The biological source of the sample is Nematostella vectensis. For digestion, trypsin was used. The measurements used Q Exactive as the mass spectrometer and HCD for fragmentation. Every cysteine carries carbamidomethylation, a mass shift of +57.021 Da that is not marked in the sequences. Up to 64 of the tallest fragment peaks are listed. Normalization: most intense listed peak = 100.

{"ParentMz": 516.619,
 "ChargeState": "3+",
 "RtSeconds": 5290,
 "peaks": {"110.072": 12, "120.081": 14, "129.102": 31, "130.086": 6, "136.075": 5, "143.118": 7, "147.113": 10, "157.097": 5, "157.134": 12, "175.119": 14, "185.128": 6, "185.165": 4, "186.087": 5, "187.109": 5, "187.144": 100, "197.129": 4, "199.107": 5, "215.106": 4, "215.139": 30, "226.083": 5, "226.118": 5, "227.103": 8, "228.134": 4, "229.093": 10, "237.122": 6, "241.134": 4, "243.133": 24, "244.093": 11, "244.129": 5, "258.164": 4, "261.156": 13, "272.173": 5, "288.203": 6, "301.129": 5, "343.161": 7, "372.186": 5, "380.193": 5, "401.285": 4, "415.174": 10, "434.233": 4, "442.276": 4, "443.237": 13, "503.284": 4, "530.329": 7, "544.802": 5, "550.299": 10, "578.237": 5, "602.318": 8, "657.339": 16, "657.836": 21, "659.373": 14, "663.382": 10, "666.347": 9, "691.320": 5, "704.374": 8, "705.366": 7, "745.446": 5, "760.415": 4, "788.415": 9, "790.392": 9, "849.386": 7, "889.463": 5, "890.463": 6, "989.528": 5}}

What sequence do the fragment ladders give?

The neutral mass calculated from the precursor m/z 516.619 and charge 3+ is 1546.835 Da.

y ladder, read from the C-terminal end, beginning with water plus a proton (19.018):
y1 175.119: +156.101 = R
y2 288.203: +113.084 = L/I
y3 401.285: +113.082 = L/I
y4 530.329: +129.044 = E
y5 659.373: +129.044 = E
y6 788.415: +129.042 = E
Difference between MH+ and the last y ion: 759.43 = residues not identified by this step

The b ladder begins at 1.007 (a proton) and is read from the N-terminus:
b2 243.133: +242.126 = a gap that fits E + L/I, or K + N (order open)
b3 380.193: +137.060 = H
b5 550.299: +170.106 = a gap that fits A + V, or G + L/I (order open)
b6 663.382: +113.083 = L/I

Between the cleavages of b 663.382 and y 788.415, by the precursor mass: 97.05 = P

These singly charged ions give only part of the sequence: [242.126 Da]H[170.106 Da]LPEEELLR. Any L could be I.

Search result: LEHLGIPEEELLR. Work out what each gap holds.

The gap of 242.126 is LE, calculated 242.127.
The gap of 170.106 is LG, calculated 170.106.
The peptide's calculated mass is 1546.836 Da.

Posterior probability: 0.99
Ion assignments: immonium H = 110.072 | y1 = 175.119 | a2 = 215.139 | b2 = 243.133 | y2 = 288.203 | b3 = 380.193 | y3 = 401.285 | y7-H2O++ = 434.233 | y7++ = 443.237 | y4 = 530.329 | b5 = 550.299 | y5 = 659.373 | b6 = 663.382 | y6 = 788.415